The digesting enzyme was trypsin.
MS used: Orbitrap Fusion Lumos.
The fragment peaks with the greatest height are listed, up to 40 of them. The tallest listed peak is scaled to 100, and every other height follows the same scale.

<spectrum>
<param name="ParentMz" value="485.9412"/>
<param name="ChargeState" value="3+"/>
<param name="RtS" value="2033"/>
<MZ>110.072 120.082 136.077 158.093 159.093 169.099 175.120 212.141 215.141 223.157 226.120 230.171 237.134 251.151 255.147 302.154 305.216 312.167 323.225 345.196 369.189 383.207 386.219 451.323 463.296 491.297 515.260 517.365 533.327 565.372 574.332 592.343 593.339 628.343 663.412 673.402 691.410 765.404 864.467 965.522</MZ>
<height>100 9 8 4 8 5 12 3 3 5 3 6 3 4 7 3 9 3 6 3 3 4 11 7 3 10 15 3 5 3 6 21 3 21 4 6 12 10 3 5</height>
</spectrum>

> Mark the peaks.
175.120 y1 | 386.219 y4 | 515.260 y5 | 628.343 y6 | 765.404 y7 | 383.207 y7^2 | 864.467 y8 | 965.522 y9 | 491.297 b1 | 592.343 b2 | 691.410 b3 | 158.093 y1-NH3 | 255.147 y2-NH3 | 312.167 y3-NH3 | 369.189 y4-NH3 | 574.332 b2-H2O | 673.402 b3-H2O | 463.296 a1 | 663.412 a3 | 223.157 HL-CO internal | 237.134 VH internal | 251.151 HL internal | 110.072 immonium H | 159.093 immonium W | 305.216 tag ion

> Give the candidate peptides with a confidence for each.
(+304.21)-WTVHLEGGPR
Estimated probability: 99%

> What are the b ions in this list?
b1, b2 and b3.

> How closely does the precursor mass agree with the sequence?
The computed m/z is 485.9391; the error is therefore +4.3 ppm.

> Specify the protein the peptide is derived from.
Kelch domain-containing protein 3 (Klhdc3, Q8VEM9), residues 4 to 13.

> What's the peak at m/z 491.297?
The ion at m/z 491.297 is b1, corresponding to the first residue (W), charge 1+.